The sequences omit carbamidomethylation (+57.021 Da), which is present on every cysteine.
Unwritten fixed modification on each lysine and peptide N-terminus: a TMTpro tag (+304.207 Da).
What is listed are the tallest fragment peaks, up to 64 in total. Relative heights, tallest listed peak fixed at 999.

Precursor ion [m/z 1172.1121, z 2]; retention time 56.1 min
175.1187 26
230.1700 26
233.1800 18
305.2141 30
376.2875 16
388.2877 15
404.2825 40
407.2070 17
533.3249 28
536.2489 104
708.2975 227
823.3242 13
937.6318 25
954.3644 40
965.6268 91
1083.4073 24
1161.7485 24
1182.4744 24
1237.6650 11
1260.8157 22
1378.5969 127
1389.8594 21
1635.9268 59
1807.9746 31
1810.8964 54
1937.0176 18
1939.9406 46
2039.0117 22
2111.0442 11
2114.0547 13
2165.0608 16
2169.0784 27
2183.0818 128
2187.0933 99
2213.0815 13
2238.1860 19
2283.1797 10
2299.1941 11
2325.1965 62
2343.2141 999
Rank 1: VEKPVVEMDGDEMTR
Estimated probability: 99%
Modifications: only the fixed ones
Molecular formula: C87[13C]14H169N21[15N]4O33S2
Theoretical neutral mass: 2342.2107 Da
Precursor error: -0.5 ppm
Share of listed intensity explained: 81%
Bond coverage: 11 of 14
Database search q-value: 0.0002
Identified fragments:
175.1187 26 y1
230.1700 26 n/a
233.1800 18 n/a
305.2141 30 whole tag
376.2875 16 a1
388.2877 15 n/a
404.2825 40 b1
407.2070 17 y3
533.3249 28 b2
536.2489 104 y4
708.2975 227 y6
823.3242 13 y7
937.6318 25 a3
954.3644 40 y8
965.6268 91 b3
1083.4073 24 y9
1161.7485 24 b5
1182.4744 24 y10
1237.6650 11 n/a
1260.8157 22 b6
1378.5969 127 y12
1389.8594 21 b7
1635.9268 59 b9
1807.9746 31 b11
1810.8964 54 y13
1937.0176 18 b12
1939.9406 46 y14
2039.0117 22 n/a
2111.0442 11 n/a
2114.0547 13 n/a
2165.0608 16 n/a
2169.0784 27 n/a
2183.0818 128 n/a
2187.0933 99 n/a
2213.0815 13 n/a
2238.1860 19 n/a
2283.1797 10 n/a
2299.1941 11 n/a
2325.1965 62 n/a
2343.2141 999 precursor

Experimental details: The material is from Rattus norvegicus. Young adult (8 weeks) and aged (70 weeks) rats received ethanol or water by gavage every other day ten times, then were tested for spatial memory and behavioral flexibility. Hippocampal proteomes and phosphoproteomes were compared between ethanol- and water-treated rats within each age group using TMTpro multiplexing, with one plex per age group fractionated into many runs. Conditions of this sample: material: hippocampus; time: aged (70 weeks old at start); tmt mix: ethanol gavage and water gavage rats; fraction: 20. Protease for the digest: trypsin. MS used: Q Exactive HF.